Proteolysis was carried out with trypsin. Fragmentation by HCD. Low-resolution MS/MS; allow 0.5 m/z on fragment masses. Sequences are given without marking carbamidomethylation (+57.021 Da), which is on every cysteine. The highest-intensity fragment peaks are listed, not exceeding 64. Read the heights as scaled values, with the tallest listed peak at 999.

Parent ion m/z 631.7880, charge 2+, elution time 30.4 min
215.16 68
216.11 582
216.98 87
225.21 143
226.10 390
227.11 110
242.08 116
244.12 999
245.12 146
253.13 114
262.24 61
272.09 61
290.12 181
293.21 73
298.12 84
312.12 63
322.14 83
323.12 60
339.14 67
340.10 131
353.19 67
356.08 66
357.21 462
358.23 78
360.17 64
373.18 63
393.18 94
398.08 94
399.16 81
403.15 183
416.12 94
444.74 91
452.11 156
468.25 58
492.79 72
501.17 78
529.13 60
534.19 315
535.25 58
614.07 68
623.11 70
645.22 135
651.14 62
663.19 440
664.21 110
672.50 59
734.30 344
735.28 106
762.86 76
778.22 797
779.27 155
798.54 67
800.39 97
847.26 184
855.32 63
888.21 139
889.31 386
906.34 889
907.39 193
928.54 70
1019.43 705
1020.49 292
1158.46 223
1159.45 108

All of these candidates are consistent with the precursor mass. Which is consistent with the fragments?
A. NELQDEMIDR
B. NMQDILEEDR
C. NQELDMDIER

(A)
How many b and y ions does each candidate match? 9 for A, 3 for B and 3 for C.

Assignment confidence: 99%
Peak assignments: 244.12 is b2, 906.34 is y7, 778.22 is y6, 1019.43 is y8, 216.11 is a2, 357.21 is b3, 663.19 is y5, 226.10 is b2-H2O, 889.31 is y7-NH3, 534.19 is y4, 1020.49 is y8 isotope, 907.39 is y7 isotope, 403.15 is y3, 290.12 is y2, 779.27 is y6 isotope, 645.22 is y5-H2O, 340.10 is b3-NH3, 664.21 is y5 isotope, 444.74 is y7-H2O²⁺, 501.17 is y8-H2O²⁺, 358.23 is b3 isotope, 339.14 is b3-H2O, 272.09 is y2-H2O, 535.25 is y4 isotope, 468.25 is b4-NH3